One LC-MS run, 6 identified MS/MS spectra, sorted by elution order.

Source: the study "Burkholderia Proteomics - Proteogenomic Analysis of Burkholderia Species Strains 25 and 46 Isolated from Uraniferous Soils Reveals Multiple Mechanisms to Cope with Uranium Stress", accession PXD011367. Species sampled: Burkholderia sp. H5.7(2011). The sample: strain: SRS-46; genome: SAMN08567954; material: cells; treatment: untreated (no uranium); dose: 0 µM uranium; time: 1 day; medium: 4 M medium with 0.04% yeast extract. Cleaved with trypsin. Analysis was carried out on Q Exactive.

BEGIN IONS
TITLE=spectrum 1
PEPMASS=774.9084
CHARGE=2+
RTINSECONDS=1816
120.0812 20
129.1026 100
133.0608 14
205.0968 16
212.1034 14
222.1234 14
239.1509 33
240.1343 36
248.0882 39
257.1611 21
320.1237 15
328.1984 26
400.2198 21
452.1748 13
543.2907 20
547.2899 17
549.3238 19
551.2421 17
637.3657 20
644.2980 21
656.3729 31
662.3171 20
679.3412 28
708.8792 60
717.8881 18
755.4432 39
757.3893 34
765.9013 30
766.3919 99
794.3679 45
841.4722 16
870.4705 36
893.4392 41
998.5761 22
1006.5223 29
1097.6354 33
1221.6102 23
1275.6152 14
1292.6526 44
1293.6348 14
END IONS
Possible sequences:
1. KQASQLVDKVGFDN - 99%
PTMs: none
Monoisotopic mass: 1547.7944 Da
Observed mass: 1547.802 Da
Order taken from the database: K1-Q2, S4-Q5, G11-F12
Fragment assignments: p-NH3++ at 766.3919, b13++ at 708.8792, y7 at 794.3679, y12 at 1292.6526, y8 at 893.4392, y2 at 248.0882, b7 at 755.4432, b2-NH3 at 240.1343, b8 at 870.4705, b2-H2O at 239.1509, b10 at 1097.6354, b6 at 656.3729, p-H2O++ at 765.9013, y9 at 1006.5223, y6 at 679.3412, b3 at 328.1984, y11 at 1221.6102, internal-ASQL at 400.2198, b2 at 257.1611, b5 at 543.2907, y6-NH3 at 662.3171, imm. F at 120.0812, b10++ at 549.3238, y5 at 551.2421, internal-GF at 205.0968, internal-GFD at 320.1237, y12-NH3 at 1275.6152, y1 at 133.0608, y4 at 452.1748

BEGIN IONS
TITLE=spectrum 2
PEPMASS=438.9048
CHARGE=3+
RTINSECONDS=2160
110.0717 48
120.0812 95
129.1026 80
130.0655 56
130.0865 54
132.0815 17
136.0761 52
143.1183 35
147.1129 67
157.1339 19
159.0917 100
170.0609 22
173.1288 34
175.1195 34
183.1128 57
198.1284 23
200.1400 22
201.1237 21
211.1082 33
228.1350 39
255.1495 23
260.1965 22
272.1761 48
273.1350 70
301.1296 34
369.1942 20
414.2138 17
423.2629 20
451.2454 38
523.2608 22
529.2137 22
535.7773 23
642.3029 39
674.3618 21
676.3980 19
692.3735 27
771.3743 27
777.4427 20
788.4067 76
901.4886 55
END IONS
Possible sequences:
1. LNWLNNHYIK - 99%
PTMs: none
Monoisotopic mass: 1313.6881 Da
Observed mass: 1313.693 Da
Order taken from the database: L1-N2, N6-H7
Fragment assignments: imm. W at 159.0917, y1-H2O at 129.1026, y6 at 788.4067, internal-NW-CO at 273.1350, y1 at 147.1129, y7 at 901.4886, y1-NH3 at 130.0865, imm. Y at 136.0761, imm. H at 110.0717, b2 at 228.1350, y7++ at 451.2454, internal-NW at 301.1296, b2-NH3 at 211.1082, y6-NH3 at 771.3743, y8-NH3++ at 535.7773, internal-NNHY at 529.2137, y2 at 260.1965, a2 at 200.1400, y5 at 674.3618, y3 at 423.2629, b3 at 414.2138

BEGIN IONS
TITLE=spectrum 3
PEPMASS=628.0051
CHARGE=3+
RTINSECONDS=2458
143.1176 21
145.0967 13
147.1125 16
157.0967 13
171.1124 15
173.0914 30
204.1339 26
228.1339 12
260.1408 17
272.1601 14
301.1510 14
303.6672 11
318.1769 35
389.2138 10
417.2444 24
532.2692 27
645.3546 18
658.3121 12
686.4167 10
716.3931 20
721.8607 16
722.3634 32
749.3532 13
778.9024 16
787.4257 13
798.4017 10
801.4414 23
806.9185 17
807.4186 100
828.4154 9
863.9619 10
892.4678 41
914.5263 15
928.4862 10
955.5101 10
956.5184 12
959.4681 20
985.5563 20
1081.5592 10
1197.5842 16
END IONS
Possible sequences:
1. VGIGLTDRDPAAALDVNGK - 99%
PTMs: none
Monoisotopic mass: 1880.9956 Da
Observed mass: 1880.993 Da
Order taken from the database: V1-G2, G4-L5, T6-D9, P10-A11
Fragment assignments: y3 at 318.1769, y5 at 532.2692, y2 at 204.1339, y4 at 417.2444, y7 at 716.3931, y6 at 645.3546, y16++ at 806.9185, y14++ at 721.8607, y1 at 147.1125, y3-NH3 at 301.1510, b2 at 157.0967, y8 at 787.4257, internal-GIG at 228.1339, y16-NH3++ at 798.4017, y10 at 955.5101
Probably co-isolated: TAVALDAIINQK (2+, m/z 628.86): b2 at 173.0914, b3 at 272.1601, y3 at 389.2138, y6 at 686.4167, y7 at 801.4414, y8 at 914.5263

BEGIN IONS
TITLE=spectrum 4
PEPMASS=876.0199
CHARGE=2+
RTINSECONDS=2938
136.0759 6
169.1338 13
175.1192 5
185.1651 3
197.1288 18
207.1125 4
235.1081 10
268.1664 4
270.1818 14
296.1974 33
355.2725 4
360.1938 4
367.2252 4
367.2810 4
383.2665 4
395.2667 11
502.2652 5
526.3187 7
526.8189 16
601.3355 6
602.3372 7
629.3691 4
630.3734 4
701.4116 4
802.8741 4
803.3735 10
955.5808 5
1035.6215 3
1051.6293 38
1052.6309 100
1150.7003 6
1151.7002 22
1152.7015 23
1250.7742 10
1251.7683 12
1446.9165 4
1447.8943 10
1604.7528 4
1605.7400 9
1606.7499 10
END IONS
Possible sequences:
1. YAAPVVVPPTVAILGAGR - 90%
PTMs: none
Monoisotopic mass: 1750.0141 Da
Observed mass: 1750.025 Da
Order taken from the database: Y1-A2, A3-V5, P8-G17
Fragment assignments: y11 at 1051.6293, b2 at 235.1081, y11++ at 526.3187, b6 at 601.3355, imm. Y at 136.0759, y12 at 1150.7003, b5 at 502.2652, y1 at 175.1192, a2 at 207.1125

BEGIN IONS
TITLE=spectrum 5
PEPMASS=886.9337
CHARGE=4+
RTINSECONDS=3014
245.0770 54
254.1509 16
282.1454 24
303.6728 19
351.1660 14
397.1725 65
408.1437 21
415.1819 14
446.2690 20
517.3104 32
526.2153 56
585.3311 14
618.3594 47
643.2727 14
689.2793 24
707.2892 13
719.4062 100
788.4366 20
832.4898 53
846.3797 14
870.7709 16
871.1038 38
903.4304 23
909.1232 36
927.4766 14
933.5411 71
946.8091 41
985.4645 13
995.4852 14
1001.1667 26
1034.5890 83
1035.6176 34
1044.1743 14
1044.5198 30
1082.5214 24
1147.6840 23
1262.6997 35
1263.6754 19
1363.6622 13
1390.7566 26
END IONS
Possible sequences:
1. EGLDEYIDGDAERIDYDGKQDLTTLTTAATVR - 99%
PTMs: none
Monoisotopic mass: 3543.6853 Da
Observed mass: 3543.706 Da
Order taken from the database: E1-L3, G9-D15, Y16-D17, G18-K19, A29-R32
Fragment assignments: y7 at 719.4062, y10 at 1034.5890, y9 at 933.5411, b4-H2O at 397.1725, b5-H2O at 526.2153, internal-DE at 245.0770, y8 at 832.4898, y6 at 618.3594, y26+++ at 946.8091, y24+++ iso1 at 871.1038, y25+++ at 909.1232, y12 at 1262.6997, y5 at 517.3104, y13 at 1390.7566, y27+++ at 1001.1667, b6-H2O at 689.2793, b3-H2O at 282.1454, y29+++ at 1082.5214, y11 at 1147.6840, internal-DEY at 408.1437, y4 at 446.2690, y15++ at 788.4366, y24+++ at 870.7709, b4 at 415.1819, y28+++ at 1044.1743, y17++ at 927.4766, b15++ at 846.3797, b6 at 707.2892

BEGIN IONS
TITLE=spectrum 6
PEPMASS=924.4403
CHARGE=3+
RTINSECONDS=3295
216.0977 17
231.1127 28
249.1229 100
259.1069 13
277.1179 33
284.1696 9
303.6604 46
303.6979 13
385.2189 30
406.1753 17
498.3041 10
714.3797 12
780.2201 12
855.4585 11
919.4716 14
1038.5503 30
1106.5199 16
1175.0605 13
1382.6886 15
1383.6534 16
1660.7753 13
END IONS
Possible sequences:
1. EFFGSSQLSQFMDQTNPLSEITHK - 90%
PTMs: none
Monoisotopic mass: 2770.2908 Da
Observed mass: 2770.299 Da
Order taken from the database: E1-F2, F3-Q10, F11-M12, D13-T15, N16-L18, S19-E20, H23-K24
Fragment assignments: a2 at 249.1229, b2 at 277.1179, y9 at 1038.5503, y3 at 385.2189, b3-H2O at 406.1753, internal-SQ at 216.0977, y12 at 1382.6886, b2-H2O at 259.1069, y14 at 1660.7753, y6 at 714.3797, y4 at 498.3041, y2 at 284.1696